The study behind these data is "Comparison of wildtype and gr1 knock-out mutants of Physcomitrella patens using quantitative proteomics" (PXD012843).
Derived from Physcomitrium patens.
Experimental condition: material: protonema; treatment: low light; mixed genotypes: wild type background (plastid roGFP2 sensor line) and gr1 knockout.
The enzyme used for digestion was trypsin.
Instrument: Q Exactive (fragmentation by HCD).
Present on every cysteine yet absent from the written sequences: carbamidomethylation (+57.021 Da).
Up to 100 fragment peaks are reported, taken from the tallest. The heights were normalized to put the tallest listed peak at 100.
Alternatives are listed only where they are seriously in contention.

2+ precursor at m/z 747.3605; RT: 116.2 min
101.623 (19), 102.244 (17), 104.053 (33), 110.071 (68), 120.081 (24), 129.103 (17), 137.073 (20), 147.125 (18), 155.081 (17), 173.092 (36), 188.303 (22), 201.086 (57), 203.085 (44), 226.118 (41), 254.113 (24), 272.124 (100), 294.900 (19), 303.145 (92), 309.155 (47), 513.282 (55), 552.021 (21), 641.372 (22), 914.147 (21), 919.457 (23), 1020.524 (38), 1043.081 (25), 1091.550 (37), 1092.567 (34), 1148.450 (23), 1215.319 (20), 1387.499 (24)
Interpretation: EAAMATYDKPIHF
Chance of being right: 0.99
Modifications: none | Formula: C68H100N16O20S | Theoretical neutral mass: 1492.7021 Da | Mass error: +2.9 ppm | Matched intensity: 56% | Cleavages seen: 6 of 12 | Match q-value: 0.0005 | Taxon: Physcomitrium patens | Neutral mass: 1492.706 Da
Identified fragments:
104.053 → immonium M
110.071 → immonium H
120.081 → immonium F
173.092 → a2+
201.086 → b2+
203.085 → internal-AM
254.113 → b3-H2O+
272.124 → b3+
303.145 → y2+
513.282 → y4+
641.372 → y5+
1091.550 → y9+